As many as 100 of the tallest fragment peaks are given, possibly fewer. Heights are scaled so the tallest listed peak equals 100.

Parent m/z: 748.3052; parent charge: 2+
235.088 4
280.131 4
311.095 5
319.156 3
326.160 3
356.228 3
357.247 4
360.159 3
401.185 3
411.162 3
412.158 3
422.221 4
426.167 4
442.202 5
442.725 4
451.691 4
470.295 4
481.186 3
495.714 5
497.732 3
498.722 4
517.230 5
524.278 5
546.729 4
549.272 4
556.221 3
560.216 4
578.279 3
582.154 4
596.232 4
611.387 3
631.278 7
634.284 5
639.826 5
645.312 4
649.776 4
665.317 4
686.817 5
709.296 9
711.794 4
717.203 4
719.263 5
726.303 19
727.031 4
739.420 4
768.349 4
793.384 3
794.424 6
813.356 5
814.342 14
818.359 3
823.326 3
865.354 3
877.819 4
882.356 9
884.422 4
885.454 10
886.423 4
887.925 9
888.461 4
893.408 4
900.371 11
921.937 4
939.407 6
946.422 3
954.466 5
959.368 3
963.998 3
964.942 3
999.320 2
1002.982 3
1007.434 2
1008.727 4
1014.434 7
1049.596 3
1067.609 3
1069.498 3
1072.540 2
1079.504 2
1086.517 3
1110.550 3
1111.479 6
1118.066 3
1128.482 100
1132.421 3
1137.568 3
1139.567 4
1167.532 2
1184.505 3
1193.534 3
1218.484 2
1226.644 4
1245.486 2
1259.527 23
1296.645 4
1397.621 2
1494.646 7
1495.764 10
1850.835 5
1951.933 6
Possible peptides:
1) SDGHTDLSSLDMMS (prob. 0.90)
Modifications: none
Precursor error: -0.5 ppm
Intensity explained: 31%
Protein match: Ran-binding protein 17 (Ranbp17, Q99NF8)
Location: 1075-1088
Ion assignments: internal LDM 360.159; internal DGHT 411.162; y5 596.232; b7 726.303; b9-H2O 882.356; b9 900.371; b11 1128.482; b12 1259.527

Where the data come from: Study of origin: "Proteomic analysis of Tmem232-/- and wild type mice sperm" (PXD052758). Organism(s): Mus musculus. Recorded for this sample: material: sperm from caudal epididymis; time: 8 weeks old; multiplexed genotypes: Tmem232 knockout and wild type. Protein digestion was performed with trypsin. For these measurements the instrument was timsTOF Pro. Processing: isotope clusters collapsed and converted to charge 1; other peaks left as measured.